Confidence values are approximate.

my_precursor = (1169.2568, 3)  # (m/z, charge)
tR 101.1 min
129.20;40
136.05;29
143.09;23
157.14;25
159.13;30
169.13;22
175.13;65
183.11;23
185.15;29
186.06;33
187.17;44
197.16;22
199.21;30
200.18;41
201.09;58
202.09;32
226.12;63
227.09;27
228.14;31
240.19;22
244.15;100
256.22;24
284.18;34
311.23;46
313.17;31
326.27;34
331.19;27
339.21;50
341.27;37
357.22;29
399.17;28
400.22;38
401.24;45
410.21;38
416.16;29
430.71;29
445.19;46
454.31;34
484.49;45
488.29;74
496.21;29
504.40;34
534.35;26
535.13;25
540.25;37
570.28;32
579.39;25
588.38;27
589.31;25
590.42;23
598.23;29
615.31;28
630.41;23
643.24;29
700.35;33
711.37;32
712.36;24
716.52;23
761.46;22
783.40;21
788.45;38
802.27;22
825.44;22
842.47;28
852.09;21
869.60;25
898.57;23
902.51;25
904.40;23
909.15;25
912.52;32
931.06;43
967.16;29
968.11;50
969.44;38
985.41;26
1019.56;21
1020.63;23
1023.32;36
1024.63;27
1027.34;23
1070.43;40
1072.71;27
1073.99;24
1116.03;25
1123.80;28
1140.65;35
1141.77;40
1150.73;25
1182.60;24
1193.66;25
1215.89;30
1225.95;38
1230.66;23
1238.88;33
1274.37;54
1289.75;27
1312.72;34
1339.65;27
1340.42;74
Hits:
1) AATINSGNVTEWDTIHQQVGAGDLDVLLVSPER	99%
PTMs: none; Chemical formula: C151H241N43O53; Monoisotopic mass: 3504.7485 Da; Share of listed intensity explained: 22%; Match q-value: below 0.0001; Precursor neutral mass: 3504.749 Da; Residues the ladder does not order: N5-G7, N8-V9, T10-D13, T14-I15, Q17-A21, G22-D23, L24-D25, V26-L27, L28-V29, P31-E32
Annotation:
143.09: b2
157.14: y1-H2O
159.13: immonium W
175.13: y1
244.15: b3
357.22: b4
401.24: y3
488.29: y4
598.23: b7-NH3
615.31: b7
700.35: y6
716.52: y20³⁺
898.57: y17²⁺
912.52: y8
967.16: y18²⁺
1024.63: b19-H2O²⁺
1073.99: y20²⁺
1140.65: y10
1312.72: y12
1339.65: y24²⁺

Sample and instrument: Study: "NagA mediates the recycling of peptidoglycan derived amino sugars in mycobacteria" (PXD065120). The material is from Mycolicibacterium smegmatis. Recorded for this sample: material: whole cells; medium: Middlebrook 7H9; time: mid-exponential phase (OD600 0.8); genotype: wild type. Digestion protease: trypsin. Mass spectrometer: Orbitrap Fusion. Fragments were measured at unit resolution, so match them within 0.5 m/z.